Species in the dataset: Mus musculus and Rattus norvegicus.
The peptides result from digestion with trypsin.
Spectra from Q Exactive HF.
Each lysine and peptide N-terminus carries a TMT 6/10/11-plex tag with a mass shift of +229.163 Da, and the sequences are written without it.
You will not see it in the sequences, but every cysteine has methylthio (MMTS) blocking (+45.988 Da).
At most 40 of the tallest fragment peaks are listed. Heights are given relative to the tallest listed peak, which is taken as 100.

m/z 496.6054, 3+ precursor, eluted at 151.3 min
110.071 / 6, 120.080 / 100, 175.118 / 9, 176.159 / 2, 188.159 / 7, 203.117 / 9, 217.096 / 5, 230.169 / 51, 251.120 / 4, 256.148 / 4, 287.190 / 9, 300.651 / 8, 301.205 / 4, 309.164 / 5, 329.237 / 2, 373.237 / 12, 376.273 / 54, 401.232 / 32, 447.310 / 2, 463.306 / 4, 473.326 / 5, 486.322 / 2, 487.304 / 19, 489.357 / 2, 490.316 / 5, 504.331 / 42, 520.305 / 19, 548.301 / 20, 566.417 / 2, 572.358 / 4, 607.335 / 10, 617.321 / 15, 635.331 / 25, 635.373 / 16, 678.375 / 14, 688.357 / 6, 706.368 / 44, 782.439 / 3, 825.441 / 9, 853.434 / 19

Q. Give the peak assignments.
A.
ion	m/z
y1 +K	376.27
y2 +Q	504.33
y3 +M	635.37
y4 +F	782.44
b1 +G	287.19
b2 +N	401.23
b3 +F	548.30
b4 +S	635.33
b5 +A	706.37
b6 +F	853.43
y2-18	486.32
y2-17	487.30
b4-18	617.32
b5-18	688.36
a2	373.24
a3	520.31
a4	607.34
a5	678.38
a6	825.44
Imm-F	120.08
intact tag	230.17

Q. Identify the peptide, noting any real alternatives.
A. GNFSAFMQK
Probability: 0.99